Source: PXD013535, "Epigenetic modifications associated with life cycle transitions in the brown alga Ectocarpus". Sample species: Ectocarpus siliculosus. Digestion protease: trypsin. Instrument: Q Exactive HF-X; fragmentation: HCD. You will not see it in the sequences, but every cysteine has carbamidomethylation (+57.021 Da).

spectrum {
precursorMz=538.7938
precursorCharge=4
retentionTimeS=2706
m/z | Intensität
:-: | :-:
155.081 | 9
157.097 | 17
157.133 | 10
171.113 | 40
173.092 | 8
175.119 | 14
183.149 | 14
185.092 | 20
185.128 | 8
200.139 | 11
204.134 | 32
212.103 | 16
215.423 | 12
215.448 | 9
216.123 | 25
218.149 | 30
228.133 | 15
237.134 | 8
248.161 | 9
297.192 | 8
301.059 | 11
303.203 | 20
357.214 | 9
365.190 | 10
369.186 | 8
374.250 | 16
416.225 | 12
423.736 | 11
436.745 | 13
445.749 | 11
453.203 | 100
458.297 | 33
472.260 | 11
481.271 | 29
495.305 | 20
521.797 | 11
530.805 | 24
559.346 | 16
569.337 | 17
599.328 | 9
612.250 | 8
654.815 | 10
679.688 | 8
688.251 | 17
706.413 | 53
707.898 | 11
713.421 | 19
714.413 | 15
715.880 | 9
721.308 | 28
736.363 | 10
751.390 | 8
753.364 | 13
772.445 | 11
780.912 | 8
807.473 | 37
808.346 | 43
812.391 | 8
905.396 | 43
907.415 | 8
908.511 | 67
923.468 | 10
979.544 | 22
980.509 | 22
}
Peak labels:
y(2)	204.134
y(3)	303.203
b(2)	228.133
a(2)	200.139
y(14)^2	780.912
b(14)^2	812.391
Possible identities: {"VQVHQPTLHPNQDELIVGK": 0.90}
Chemical formula: C95H154N28O29; Calculated mass: 2151.1437 Da; Error: +1.1 ppm; Matched intensity: 8%; Cleavages seen: 5 of 18; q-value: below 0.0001; Protein's organism: Ectocarpus siliculosus; Order not shown by the fragments: V1-Q2, V3-Q5, P6-E14, G18-K19